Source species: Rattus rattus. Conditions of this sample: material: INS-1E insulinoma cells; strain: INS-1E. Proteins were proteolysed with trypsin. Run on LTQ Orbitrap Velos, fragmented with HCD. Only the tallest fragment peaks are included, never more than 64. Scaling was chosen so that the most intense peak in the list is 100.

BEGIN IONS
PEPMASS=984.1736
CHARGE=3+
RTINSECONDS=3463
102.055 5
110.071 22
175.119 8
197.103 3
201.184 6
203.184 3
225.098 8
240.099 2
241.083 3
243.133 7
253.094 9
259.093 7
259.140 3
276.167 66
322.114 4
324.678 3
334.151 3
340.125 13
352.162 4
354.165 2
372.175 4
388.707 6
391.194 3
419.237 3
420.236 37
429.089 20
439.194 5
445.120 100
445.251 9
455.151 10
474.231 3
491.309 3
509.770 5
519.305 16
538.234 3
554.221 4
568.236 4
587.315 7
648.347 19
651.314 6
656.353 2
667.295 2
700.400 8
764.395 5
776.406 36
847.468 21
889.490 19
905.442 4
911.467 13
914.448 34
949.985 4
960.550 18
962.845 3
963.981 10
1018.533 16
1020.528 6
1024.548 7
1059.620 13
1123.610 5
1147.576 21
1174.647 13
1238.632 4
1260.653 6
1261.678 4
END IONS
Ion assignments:
ion	m/z
Imm-E	102.055
Imm-H	110.071
y_1	175.119
internal SH-CO	197.103
internal SH	225.098
internal EE-H2O	241.083
internal LE	243.133
internal HD	253.094
internal EE	259.093
y_2-NH3	259.140
y_2	276.167
internal DSH-H2O	322.114
internal DSH	340.125
internal HDV	352.162
internal LEE-H2O	354.165
internal LEE	372.175
y_3	391.194
b_1	420.236
internal SHDV	439.194
internal DSHD	455.151
y_4-CH4SO	474.231
a_2	491.309
b_2	519.305
y_4	538.234
y_5-CH4SO	587.315
b_3	648.347
y_5	651.314
y_6-CH4SO	700.400
y_6	764.395
b_4	776.406
y_7-CH4SO	847.468
b_5	889.490
b_13-H2O++	905.442
y_7	911.467
b_13++	914.448
y_8-CH4SO	960.550
precursor-CH4SO+++	962.845
b_14++	963.981
b_6	1018.533
b_15++	1020.528
y_8	1024.548
y_9-CH4SO	1059.620
y_9	1123.610
b_7	1147.576
y_10-CH4SO	1174.647
y_10	1238.632
b_8	1260.653
b_8 iso1	1261.678
Ranking:
- [iTRAQ8plex]-DVEQLEELIDSHDVIFLLM[Oxidation]DTR [secure, 99%]
Modifications: an iTRAQ 8-plex tag on the N-terminus and oxidation on M19
Calculated monoisotopic mass: 2949.4948 Da
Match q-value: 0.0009